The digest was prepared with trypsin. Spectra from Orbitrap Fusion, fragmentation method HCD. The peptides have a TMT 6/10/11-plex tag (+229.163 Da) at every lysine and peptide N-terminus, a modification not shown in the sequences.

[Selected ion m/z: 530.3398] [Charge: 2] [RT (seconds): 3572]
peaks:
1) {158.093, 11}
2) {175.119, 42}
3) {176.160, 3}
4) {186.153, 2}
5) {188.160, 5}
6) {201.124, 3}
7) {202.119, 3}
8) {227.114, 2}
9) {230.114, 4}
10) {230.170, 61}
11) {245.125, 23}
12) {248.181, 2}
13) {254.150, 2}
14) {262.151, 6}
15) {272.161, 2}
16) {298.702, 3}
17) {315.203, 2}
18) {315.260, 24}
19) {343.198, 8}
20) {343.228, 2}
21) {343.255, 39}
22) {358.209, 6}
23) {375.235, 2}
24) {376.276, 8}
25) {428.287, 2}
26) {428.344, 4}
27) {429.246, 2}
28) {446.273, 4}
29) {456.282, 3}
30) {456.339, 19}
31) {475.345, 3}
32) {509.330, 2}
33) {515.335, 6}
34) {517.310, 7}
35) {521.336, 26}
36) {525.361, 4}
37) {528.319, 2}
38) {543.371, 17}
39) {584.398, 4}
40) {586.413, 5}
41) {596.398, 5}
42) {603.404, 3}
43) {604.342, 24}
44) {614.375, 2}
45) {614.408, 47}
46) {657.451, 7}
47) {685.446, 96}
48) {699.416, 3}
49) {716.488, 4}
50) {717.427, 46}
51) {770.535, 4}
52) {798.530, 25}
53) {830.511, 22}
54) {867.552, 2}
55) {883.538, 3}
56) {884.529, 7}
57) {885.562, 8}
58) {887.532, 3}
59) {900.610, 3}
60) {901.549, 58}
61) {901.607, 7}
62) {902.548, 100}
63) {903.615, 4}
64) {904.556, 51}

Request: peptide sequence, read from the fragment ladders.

Charge 2+ and m/z 530.3398 put the neutral mass of the precursor at 1058.665 Da.

y ladder as read from the C-terminus, with water plus a proton (19.018) as the base:
y1 175.119: +156.101 = R
y2 262.151: +87.032 = S
y3 375.235: +113.084 = L/I
y4 446.273: +71.038 = A
y5 517.310: +71.037 = A
y6 604.342: +87.032 = S
y7 717.427: +113.085 = L/I
Subtract the last y ion from the whole peptide (MH+): 342.25 = L/I with the terminal +229.16

b ions, from the N-terminus, starting at a proton (1.007):
b1 343.255: +342.248 = L/I with the terminal +229.16
b2 456.339: +113.084 = L/I
b3 543.371: +87.032 = S
b4 614.408: +71.037 = A
b5 685.446: +71.038 = A
b6 798.530: +113.084 = L/I
b7 885.562: +87.032 = S
Beyond the last b ion, up to the whole peptide (MH+, less water): 156.10 = R

We match the spectrum to LLSAAISR, calculated mass 1058.665 Da. Caveat: nothing in these steps tells L from I.

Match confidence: 99%
Fragment annotation: 685.446 is b(5) | 230.170 is tag ion | 614.408 is b(4) | 717.427 is y(7) | 175.119 is y(1) | 343.255 is b(1) | 521.336 is precursor-18(2+) | 798.530 is b(6) | 315.260 is a(1) | 604.342 is y(6) | 245.125 is y(2)-17 | 456.339 is b(2) | 543.371 is b(3) | 158.093 is y(1)-17 | 885.562 is b(7) | 343.198 is internal LSAA | 657.451 is a(5) | 517.310 is y(5) | 262.151 is y(2) | 358.209 is y(3)-17 | 596.398 is b(4)-18 | 586.413 is a(4) | 770.535 is a(6) | 525.361 is b(3)-18 | 446.273 is y(4) | 428.344 is a(2) | 230.114 is internal SAA | 699.416 is y(7)-18 | 201.124 is internal LS | 375.235 is y(3) | 272.161 is internal LSA | 867.552 is b(7)-18 | 254.150 is internal LSA-18 | 429.246 is y(4)-17